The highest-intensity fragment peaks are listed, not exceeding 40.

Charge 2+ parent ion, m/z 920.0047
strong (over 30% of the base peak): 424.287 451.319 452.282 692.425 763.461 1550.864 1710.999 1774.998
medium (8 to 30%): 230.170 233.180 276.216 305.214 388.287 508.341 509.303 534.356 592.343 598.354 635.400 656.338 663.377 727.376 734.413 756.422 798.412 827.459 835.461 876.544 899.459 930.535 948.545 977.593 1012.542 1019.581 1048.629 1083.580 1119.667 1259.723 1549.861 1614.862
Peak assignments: y1+ (451.319) | y2+ (598.354) | y4+ (756.422) | y5+ (827.459) | b1+ (452.282) | b2+ (509.303) | b3+ (656.338) | b4+ (727.376) | b5+ (798.412) | b6+ (899.459) | b7+ (1012.542) | b8+ (1083.580) | y2-CH4SO+ (534.356) | y3-CH4SO+ (635.400) | y4-CH4SO+ (692.425) | y5-CH4SO+ (763.461) | y6-CH4SO+ (876.544) | y7-CH4SO+ (977.593) | y8-CH4SO+ (1048.629) | y9-CH4SO+ (1119.667) | b3-CH4SO+ (592.343) | b4-CH4SO+ (663.377) | b5-CH4SO+ (734.413) | b6-CH4SO+ (835.461) | b7-CH4SO+ (948.545) | b8-CH4SO+ (1019.581) | a1+ (424.287) | intact tag (305.214)
Ranking:
1) [TMTpro]-FGM[Oxidation]AATLAGTM[Oxidation]K[TMTpro]: high, 99%
Elemental formula: C68[13C]14H137N15[15N]4O23S2 | Precursor error: +1.2 ppm | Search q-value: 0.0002 | Protein: Very long-chain specific acyl-CoA dehydrogenase, mitochondrial (Acadvl, P50544) | Observed mass: 1837.995 Da

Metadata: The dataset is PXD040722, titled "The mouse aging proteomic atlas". The sample is from Mus musculus. Conditions of this sample: strain: C57BL/6J; genotype: wild type; mixed in run: ages 6, 15, 24 and 30 months. Proteins were subjected to digestion with trypsin. Instrument of acquisition: Orbitrap Fusion Lumos.